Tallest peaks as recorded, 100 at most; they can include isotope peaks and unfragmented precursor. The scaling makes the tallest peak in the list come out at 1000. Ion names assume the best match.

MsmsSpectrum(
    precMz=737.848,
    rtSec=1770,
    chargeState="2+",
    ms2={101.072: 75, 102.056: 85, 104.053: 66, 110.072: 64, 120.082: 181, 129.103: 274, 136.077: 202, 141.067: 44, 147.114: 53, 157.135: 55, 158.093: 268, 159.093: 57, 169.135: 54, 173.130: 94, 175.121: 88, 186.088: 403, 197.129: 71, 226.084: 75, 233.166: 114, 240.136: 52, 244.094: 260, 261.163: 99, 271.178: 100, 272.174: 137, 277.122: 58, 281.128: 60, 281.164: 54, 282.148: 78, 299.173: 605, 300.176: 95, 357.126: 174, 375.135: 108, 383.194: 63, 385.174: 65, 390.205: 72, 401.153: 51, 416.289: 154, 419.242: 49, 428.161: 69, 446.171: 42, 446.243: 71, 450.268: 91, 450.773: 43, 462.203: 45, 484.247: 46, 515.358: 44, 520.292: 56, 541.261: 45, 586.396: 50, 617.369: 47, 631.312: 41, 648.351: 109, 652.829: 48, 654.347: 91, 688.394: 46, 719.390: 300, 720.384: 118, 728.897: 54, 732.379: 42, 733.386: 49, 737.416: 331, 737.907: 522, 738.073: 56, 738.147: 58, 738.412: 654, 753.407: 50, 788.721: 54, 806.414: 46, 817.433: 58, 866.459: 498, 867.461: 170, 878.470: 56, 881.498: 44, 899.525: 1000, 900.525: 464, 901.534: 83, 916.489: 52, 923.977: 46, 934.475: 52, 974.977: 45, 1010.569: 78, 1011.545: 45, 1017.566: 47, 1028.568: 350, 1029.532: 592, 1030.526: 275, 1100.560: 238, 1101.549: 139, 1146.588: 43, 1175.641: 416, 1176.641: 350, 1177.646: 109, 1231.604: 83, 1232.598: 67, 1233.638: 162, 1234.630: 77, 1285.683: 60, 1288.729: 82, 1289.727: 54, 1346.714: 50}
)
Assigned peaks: 175.121 y1; 272.174 y2; 419.242 y3; 520.292 y4; 648.351 y5; 719.390 y6; 866.459 y7; 1029.532 y8; 1100.560 y9; 1231.604 y10; 244.094 b2; 375.135 b3; 446.171 b4; 158.093 y1-17; 226.084 b2-18; 357.126 b3-18; 428.161 b4-18; 102.056 a1; 101.072 immonium Q; 104.053 immonium M; 120.082 immonium F; 136.077 immonium Y; 867.461 y7 iso1; 1232.598 y10 iso1
Possible identities: {"ENMAYFAQTFPR": "99%"}
Formula: C67H95N17O19S
Matched intensity: 29%
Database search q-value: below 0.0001
Source protein: NTF2-like domain protein (DEACI_2452, A0A8S0VXC6)
Protein positions: 168-179
Taxon: Acididesulfobacillus acetoxydans
Order not fixed by the main ion series: E1-N2
Probably co-isolated: NALFEPSEAVGIVK, charge 2, m/z 737.41; its peaks: 147.114 y1; 186.088 b2; 299.173 b3; 416.289 y4; 446.243 b4; 515.358 y5; 586.396 y6; 899.525 y9; 1028.568 y10; 1175.641 y11; 1288.729 y12

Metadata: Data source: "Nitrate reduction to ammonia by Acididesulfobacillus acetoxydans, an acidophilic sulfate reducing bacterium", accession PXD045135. In terms of species, the sample is from Acididesulfobacillus acetoxydans. Sample details: strain: DSM 29876; material: cells; medium: anoxic basal medium with glycerol and yeast extract; time: mid-exponential phase; treatment: nitrate as electron acceptor (20 mM nitrate). Proteolysis: trypsin. Spectra were acquired by HCD fragmentation; the instrument was Orbitrap Exploris 480.